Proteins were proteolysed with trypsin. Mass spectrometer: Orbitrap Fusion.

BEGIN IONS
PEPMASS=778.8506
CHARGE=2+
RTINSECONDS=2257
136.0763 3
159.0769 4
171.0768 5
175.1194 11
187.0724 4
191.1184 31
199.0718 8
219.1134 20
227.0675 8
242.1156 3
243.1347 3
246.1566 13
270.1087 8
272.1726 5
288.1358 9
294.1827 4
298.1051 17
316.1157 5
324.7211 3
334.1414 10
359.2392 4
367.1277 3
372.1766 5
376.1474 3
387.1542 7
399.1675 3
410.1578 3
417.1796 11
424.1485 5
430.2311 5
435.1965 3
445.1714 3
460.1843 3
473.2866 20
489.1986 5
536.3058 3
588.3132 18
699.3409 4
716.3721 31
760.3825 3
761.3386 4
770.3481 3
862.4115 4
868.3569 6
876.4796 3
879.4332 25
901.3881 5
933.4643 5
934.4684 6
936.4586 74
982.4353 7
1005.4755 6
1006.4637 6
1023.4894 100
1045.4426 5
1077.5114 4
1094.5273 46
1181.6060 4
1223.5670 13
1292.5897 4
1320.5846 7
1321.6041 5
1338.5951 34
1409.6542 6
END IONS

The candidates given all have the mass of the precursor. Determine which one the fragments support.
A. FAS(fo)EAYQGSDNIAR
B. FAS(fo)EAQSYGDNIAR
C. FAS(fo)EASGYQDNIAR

Candidate C: FAS(fo)EASGYQDNIAR. Per candidate, the matched b and y ions number 12 for A, 12 for B and 14 for C.

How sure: highly likely, 90%
Peak identities: immonium Y 136.08, internal AS 159.08, y1 175.12, internal AS(fo) 187.07, a2 191.12, b2 219.11, y2 246.16, internal AS(fo)E-H2O 298.11, internal AS(fo)E 316.12, b3 334.14, y3 359.24, internal AS(fo)EA 387.15, b4-H2O 445.17, y4 473.29, y5 588.31, y6-NH3 699.34, y6 716.37, parent-NH3²⁺ 770.35, y7-NH3 862.41, y7 879.43, y8 936.46, y9-H2O 1005.48, y9-NH3 1006.46, y9 1023.49, y10-NH3 1077.51, y10 1094.53, y11 1223.57, y12-H2O 1320.58, y12 1338.60